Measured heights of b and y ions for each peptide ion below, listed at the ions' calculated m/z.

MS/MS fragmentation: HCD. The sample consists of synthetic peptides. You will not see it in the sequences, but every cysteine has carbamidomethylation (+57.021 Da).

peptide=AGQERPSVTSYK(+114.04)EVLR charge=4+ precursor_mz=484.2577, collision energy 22
129.066/15 b2
175.119/6 y1
257.124/5 b3
271.638/5 b5++
288.203/7 y2
363.680/1 b7++
379.730/9 y5++
386.167/1 b4
387.271/12 y3
413.214/4 b8++
461.261/7 y6++
463.738/4 b9++
464.921/4 y11+++
473.572/11 b12+++
504.777/7 y7++
507.254/3 b10++
516.314/28 y4
516.586/3 b13+++
516.955/5 y12+++
542.268/3 b5
555.301/12 y8++
559.969/43 y13+++
587.304/1 b15+++
588.786/2 b11++
602.655/70 y14+++
604.835/2 y9++
621.662/100 y15+++
648.351/2 y10++
696.878/9 y11++
726.353/1 b7
758.452/5 y5
774.376/2 b13++
823.910/2 b14++
825.421/3 b8
839.450/1 y13++
921.515/2 y6
1008.547/2 y7
1013.501/2 b10

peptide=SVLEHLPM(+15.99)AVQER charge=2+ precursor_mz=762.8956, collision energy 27
175.119/8 y1
187.108/7 b2
300.192/7 b3
429.234/6 b4
432.220/6 y3
548.782/21 y9++
566.293/31 b5
613.303/7 y10++
669.845/25 y11++
679.377/54 b6
846.414/100 y7
959.498/29 y8
1096.557/15 y9

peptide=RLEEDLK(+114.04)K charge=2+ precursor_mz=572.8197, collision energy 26
147.113/45 y1
389.251/25 y2
399.235/9 b3
499.767/24 b7++
502.335/56 y3
528.278/13 b4
617.362/10 y4
643.305/85 b5
746.404/9 y5
756.389/45 b6
988.531/6 y7
998.527/100 b7

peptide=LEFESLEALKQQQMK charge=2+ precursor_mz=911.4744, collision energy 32
147.113/23 y1
243.134/78 b2
278.153/16 y2
390.202/17 b3
406.212/5 y3
519.245/8 b4
534.270/22 y4
606.277/9 b5
652.356/23 y11++
662.329/34 y5
716.877/9 y12++
790.424/100 y6
854.932/6 y14++
903.508/41 y7
974.545/52 y8
1103.588/53 y9
1216.672/19 y10
1303.704/27 y11

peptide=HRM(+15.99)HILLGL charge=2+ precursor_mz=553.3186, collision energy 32
132.102/5 y1
189.123/10 y2
289.634/24 b4++
294.167/4 b2
302.207/9 y3
346.176/80 b5++
402.719/100 b6++
415.292/3 y4
441.203/2 b3
459.261/39 b7++
487.771/20 b8++
578.262/32 b4
691.346/16 b5
804.430/13 b6
917.514/2 b7
974.535/2 b8

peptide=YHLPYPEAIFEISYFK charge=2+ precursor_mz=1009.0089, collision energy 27
294.181/3 y2
301.130/73 b2
414.214/100 b3
544.277/2 y4
657.361/3 y5
672.348/2 y11++
674.330/4 b5
680.832/1 b11++
858.948/8 y14++
933.472/4 y7
971.462/2 b8
1117.593/3 y9
1246.635/1 y10
1343.688/13 y11
1506.751/2 y12
1603.804/58 y13
1716.888/10 y14
1723.837/1 b14

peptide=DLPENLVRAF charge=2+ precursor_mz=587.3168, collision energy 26
166.086/4 y1
229.118/4 b2
237.123/2 y2
393.224/4 y3
473.261/100 y8++
492.293/5 y4
605.377/2 y5
719.420/7 y6
848.462/3 y7
937.510/2 b8
945.515/16 y8

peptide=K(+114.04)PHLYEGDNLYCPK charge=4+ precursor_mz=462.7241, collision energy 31
147.113/16 y1
244.166/77 y2
284.133/7 y4++
295.674/2 b4++
340.198/12 b2
340.675/3 y5++
377.206/9 b5++
404.196/64 y3
441.727/23 b6++
470.238/11 b7++
477.257/9 b3
527.751/35 b8++
567.260/100 y4
584.773/21 b9++
590.341/13 b4
641.315/2 b10++
680.344/10 y5
753.404/14 b5
882.447/9 b6
939.468/5 b7
1054.495/11 b8

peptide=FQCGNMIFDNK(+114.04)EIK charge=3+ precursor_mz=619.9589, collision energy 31
147.113/14 y1
260.197/10 y2
276.134/22 b2
316.192/1 y4++
389.239/6 y3
436.165/4 b3
504.261/9 y7++
560.803/2 y8++
607.229/28 b5
631.377/8 y4
738.270/43 b6
745.420/22 y5
791.871/5 y12++
851.354/4 b7
860.447/44 y6
1007.516/100 y7
1120.600/13 y8
1251.640/3 y9

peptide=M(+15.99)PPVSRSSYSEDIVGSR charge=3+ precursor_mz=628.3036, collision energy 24
175.119/1 y1
245.095/10 b2
262.151/1 y2
319.172/12 y3
418.241/18 y4
429.711/3 b8++
431.717/2 y8++
441.217/1 b4
511.242/5 b9++
513.249/1 y9++
531.325/8 y5
554.758/8 b10++
619.280/10 b11++
646.352/12 y6
676.793/15 b12++
721.847/9 y13++
733.335/5 b13++
771.382/7 b7
775.394/5 y7
782.869/2 b14++
819.908/100 y15++
858.414/2 b8
862.427/7 y8
868.434/22 y16++
1021.477/2 b9
1025.490/1 y9
1108.509/3 b10
1352.579/1 b12

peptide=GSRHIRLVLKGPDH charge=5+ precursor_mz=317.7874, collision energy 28
145.061/2 b2
151.085/2 b3++
156.077/100 y1
184.582/63 y3++
213.093/28 y4++
219.614/12 b4++
236.474/8 b6+++
271.104/56 y2
274.168/11 b7+++
276.156/1 b5++
277.140/9 y5++
301.162/12 b3
307.191/10 b8+++
333.682/8 y6++
344.886/3 b9+++
345.542/4 y9+++
354.207/42 b6++
368.156/43 y3
383.236/26 y10+++
387.584/15 b10+++
406.591/11 b11+++
410.749/30 b7++
425.178/100 y4
428.923/10 y11+++
438.221/11 b4
460.283/88 b8++
516.825/23 b9++
553.273/15 y5
574.351/2 y10++
580.872/2 b10++
666.357/3 y6

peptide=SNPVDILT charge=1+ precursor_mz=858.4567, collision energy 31
202.082/67 b2
299.135/66 b3
398.203/24 b4
513.230/100 b5
626.314/57 b6
657.382/22 y6
739.398/17 b7

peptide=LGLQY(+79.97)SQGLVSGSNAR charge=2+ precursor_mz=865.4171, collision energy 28
171.113/6 b2
175.119/6 y1
246.156/5 y2
284.197/10 b3
360.199/5 y3
412.255/14 b4
447.231/8 y4
504.252/26 y5
591.284/100 y6
655.285/19 b5
690.353/63 y7
723.822/16 y13++
742.317/6 b6
780.364/9 y14++
803.437/16 y8
808.875/4 y15++
860.458/75 y9
870.376/8 b7
927.397/8 b8
988.517/31 y10
1040.481/12 b9
1075.549/67 y11
1139.550/9 b10
1226.582/2 b11
1318.579/49 y12
1446.637/3 y13